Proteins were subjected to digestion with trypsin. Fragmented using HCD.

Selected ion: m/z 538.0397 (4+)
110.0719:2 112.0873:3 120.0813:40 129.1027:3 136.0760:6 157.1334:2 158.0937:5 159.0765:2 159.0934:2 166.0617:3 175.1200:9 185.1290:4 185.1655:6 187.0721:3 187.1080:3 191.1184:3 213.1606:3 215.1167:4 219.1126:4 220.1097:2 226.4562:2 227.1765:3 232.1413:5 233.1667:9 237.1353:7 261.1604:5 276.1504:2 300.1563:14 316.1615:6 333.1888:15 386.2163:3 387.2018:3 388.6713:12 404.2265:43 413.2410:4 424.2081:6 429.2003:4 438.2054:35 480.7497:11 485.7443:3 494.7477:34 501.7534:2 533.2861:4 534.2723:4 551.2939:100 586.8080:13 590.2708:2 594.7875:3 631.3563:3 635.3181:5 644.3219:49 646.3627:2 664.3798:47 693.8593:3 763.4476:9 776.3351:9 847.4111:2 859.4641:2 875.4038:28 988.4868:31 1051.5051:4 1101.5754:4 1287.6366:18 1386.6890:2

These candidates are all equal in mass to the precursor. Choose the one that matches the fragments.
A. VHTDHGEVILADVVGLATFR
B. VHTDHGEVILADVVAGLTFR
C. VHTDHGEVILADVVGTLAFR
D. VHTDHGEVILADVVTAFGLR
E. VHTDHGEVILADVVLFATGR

Answer: E
Matched fragment ions of the b and y series: 18 for A, 18 for B, 18 for C, 18 for D and 21 for E.

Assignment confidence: 99%
Interpreted peaks:
175.12	y1
232.14	y2
333.19	y3
404.23	y4
551.29	y5
276.15	y5^2
664.38	y6
763.45	y7
237.14	b2
590.27	b5
776.34	b7
388.67	b7^2
875.40	b8
438.21	b8^2
988.49	b9
494.75	b9^2
1101.58	b10
586.81	b11^2
1287.64	b12
644.32	b12^2
693.86	b13^2
158.09	y1-NH3
215.12	y2-NH3
316.16	y3-NH3
386.22	y4-H2O
387.20	y4-NH3
533.29	y5-H2O
534.27	y5-NH3
646.36	y6-H2O
429.20	b8-H2O^2
485.74	b9-H2O^2
635.32	b12-H2O^2
847.41	a8
157.13	int(LA-CO)
159.08	int(TG)
185.13	int(LA)
185.17	int(VI-CO)
187.07	int(GE)
191.12	int(FA-CO)
213.16	int(VI)
219.11	int(FA)
227.18	int(IL)
233.17	int(LF-CO)
261.16	int(LF)
300.16	int(LAD)
413.24	int(ILAD)
110.07	imm. H
112.09	imm. R-NH3
120.08	imm. F